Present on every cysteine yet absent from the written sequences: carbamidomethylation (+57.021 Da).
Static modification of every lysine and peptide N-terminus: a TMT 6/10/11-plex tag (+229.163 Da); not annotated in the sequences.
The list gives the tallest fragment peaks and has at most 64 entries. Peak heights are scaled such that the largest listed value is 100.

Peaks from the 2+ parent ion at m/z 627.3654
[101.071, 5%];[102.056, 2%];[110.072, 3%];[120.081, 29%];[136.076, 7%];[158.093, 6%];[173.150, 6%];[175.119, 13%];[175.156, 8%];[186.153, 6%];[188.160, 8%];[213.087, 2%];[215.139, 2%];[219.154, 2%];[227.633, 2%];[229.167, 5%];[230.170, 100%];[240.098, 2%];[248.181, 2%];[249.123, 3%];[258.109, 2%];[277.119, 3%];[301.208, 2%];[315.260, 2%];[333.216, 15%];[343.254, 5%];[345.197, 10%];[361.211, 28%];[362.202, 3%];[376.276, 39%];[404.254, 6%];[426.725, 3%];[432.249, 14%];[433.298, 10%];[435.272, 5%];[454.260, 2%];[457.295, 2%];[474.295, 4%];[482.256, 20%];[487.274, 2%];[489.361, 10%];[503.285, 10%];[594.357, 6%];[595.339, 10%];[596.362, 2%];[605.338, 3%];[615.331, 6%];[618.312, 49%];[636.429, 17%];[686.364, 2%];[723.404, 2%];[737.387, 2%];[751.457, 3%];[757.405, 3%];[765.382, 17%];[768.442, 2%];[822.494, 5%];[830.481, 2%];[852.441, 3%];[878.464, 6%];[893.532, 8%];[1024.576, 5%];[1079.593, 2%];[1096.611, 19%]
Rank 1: MAADFLK
Confidence in the match: 0.99
Modified residues: only the fixed ones
Molecular formula: C52[13C]8H98N10[15N]2O14S
Calculated mass: 1252.7255 Da
Bonds covered: 6 of 6
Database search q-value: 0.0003
Protein match: Probable ATP-dependent RNA helicase DDX4 isoform X1 (ddx4, A0AC58GIH0)
Protein's organism: Danio rerio
Peaks accounted for: {"120.08": "imm(F)", "230.17": "cleaved tag", "258.11": "int AAD", "333.22": "a1", "361.21": "b1", "376.28": "y1", "404.25": "a2", "432.25": "b2", "489.36": "y2", "503.29": "b3", "618.31": "b4", "636.43": "y3", "737.39": "a5", "751.46": "y4", "765.38": "b5", "822.49": "y5", "878.46": "b6", "893.53": "y6"}

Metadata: The sample was sourced from Danio rerio. The proteins were cleaved with trypsin. The mass spectrometer used for acquisition was Q Exactive.